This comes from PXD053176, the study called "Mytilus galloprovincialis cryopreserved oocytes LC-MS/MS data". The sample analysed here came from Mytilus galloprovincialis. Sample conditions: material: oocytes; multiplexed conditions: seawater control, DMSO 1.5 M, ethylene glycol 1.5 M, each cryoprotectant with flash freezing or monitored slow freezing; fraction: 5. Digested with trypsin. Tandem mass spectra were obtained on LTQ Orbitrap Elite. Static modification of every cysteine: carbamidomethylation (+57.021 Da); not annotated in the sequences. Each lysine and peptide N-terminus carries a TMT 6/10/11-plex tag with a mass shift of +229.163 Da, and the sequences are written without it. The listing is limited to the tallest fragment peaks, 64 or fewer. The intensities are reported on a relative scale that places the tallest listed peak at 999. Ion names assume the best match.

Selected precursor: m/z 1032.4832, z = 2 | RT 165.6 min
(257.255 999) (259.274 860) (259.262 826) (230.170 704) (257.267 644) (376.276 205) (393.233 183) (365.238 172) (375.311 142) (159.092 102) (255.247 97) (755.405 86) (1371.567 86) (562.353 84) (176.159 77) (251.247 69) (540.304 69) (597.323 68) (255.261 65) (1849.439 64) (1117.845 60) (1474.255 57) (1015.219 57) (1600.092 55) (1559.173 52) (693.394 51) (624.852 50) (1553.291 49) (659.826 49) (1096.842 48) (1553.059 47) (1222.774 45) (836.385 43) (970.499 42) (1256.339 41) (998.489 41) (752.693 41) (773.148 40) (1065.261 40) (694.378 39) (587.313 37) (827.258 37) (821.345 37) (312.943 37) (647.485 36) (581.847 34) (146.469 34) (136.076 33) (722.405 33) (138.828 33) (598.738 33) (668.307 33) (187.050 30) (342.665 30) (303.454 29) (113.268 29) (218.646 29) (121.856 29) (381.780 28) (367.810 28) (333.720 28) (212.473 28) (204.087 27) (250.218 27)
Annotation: 376.28 [y1], 562.35 [y2], 693.39 [y3], 393.23 [b1], 540.30 [b2], 597.32 [b3], 1371.57 [b10], 365.24 [a1], 136.08 [imm(Y)], 159.09 [imm(W)], 230.17 [whole tag]
Best candidate: YFGWGGEDDDMWK (highly likely)
Mods: only the fixed ones; Molecular formula: C90[13C]8H132N18[15N]2O27S; Monoisotopic mass: 2062.9501 Da; Cleavages seen: 6 of 12; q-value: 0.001; Measured neutral mass: 2062.952 Da; Order not fixed by the main ion series: W4-D10